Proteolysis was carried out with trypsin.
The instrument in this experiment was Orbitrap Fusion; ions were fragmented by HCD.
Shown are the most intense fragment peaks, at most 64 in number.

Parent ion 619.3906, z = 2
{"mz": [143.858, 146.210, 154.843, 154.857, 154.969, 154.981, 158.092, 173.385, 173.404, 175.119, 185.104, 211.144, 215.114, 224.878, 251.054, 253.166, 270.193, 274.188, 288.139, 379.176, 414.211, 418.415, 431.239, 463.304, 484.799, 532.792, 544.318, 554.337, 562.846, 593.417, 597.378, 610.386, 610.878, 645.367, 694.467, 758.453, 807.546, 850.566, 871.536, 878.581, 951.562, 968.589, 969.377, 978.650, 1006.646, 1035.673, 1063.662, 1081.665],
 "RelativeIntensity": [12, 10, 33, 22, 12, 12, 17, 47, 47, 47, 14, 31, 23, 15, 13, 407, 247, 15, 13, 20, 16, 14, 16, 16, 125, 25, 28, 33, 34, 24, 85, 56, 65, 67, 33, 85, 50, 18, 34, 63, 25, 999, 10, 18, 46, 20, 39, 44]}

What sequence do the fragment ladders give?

The neutral mass of the precursor (m/z 619.3906, 2+) is 1236.767 Da.

y series, read from the C-terminus, beginning at water plus a proton (19.018):
y1 175.119: +156.101 = R
y? 431.239: +256.120 = a mass that would fit Q + Q
y? 544.318: +113.079 = L/I
y? 645.367: +101.049 = T
y? 758.453: +113.086 = L/I
y? 871.536: +113.083 = L/I
y? 968.589: +97.053 = P
MH+ minus the last y ion: 269.18 = a gap that could be L/I + R

From the N-terminus, the b series, with one proton (1.007) as its origin:
b2 270.193: +269.186 = a gap that could be L/I + R
b? 593.417: +323.224 = unidentified residues
b? 694.467: +101.050 = T
b? 807.546: +113.079 = L/I
b? 878.581: +71.035 = A
b? 1006.646: +128.065 = Q
b? 1063.662: +57.016 = G
The last b ion falls 156.10 short of MH+ minus water, which corresponds to R

So far the sequence reads <269.186>PLLTLAQGR, with masses in place of the unread parts. L stands for leucine or isoleucine, which have the same mass.

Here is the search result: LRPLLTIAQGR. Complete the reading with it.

269.186 = LR (calculated 269.185)
Its calculated mass is 1236.767 Da, and the precursor gives 1236.767.

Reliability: confident, 99%
Peak assignments: {"y1-NH3+": 158.09, "y1+": 175.12, "int(PL)": 211.14, "y2-NH3+": 215.11, "b2-NH3+": 253.17, "b2+": 270.19, "y4-NH3+": 414.21, "y4+": 431.24, "b4-NH3+": 463.30, "y9++": 484.80, "y5+": 544.32, "y10-NH3++": 554.34, "y10++": 562.85, "b5+": 593.42, "precursor-H2O++": 610.39, "precursor-NH3++": 610.88, "y6+": 645.37, "b6+": 694.47, "y7+": 758.45, "b7+": 807.55, "y8+": 871.54, "b8+": 878.58, "y9-NH3+": 951.56, "y9+": 968.59, "a9+": 978.65, "b9+": 1006.65, "a10+": 1035.67, "b10+": 1063.66}